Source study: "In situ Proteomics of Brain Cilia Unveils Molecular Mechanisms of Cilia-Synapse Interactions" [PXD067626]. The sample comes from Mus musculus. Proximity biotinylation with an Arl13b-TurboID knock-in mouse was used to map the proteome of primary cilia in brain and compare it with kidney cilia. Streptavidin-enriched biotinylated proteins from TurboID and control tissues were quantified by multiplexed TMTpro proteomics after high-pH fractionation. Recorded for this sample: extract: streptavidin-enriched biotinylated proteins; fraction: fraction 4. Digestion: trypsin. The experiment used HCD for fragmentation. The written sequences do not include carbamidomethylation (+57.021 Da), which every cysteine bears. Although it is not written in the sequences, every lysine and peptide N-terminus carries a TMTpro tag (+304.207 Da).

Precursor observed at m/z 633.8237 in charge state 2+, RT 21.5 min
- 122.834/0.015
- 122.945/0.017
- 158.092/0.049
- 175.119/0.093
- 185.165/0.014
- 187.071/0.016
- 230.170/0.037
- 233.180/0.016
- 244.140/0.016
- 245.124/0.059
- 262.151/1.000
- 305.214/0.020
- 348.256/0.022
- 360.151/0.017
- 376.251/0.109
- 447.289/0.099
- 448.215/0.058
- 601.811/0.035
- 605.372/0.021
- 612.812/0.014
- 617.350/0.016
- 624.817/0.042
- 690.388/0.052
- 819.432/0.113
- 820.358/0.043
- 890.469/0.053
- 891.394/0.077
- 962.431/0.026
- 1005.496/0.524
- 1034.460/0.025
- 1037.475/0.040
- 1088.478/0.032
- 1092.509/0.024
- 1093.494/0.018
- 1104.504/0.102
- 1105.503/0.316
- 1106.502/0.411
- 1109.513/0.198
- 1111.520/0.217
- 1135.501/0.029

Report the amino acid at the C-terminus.
Arginine, R.

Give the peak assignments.
y1 at 175.119, y2 at 262.151, y4 at 448.215, y7 at 820.358, y8 at 891.394, b1 at 376.251, b2 at 447.289, b4 at 690.388, b5 at 819.432, b6 at 890.469, b7 at 1005.496, y1-NH3 at 158.092, y2-H2O at 244.140, y2-NH3 at 245.124, y3-NH3 at 360.151, a1 at 348.256, a3 at 605.372, precursor-H2O^2+ at 624.817, internal GE at 187.071, cleaved tag at 305.214

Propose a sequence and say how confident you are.
AAWGEADSR, confident

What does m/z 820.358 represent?
m/z 820.358 is assigned as y7, that is, the last 7 residues (WGEADSR), charge 1+.

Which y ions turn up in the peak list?
y1, y2, y4, y7 and y8.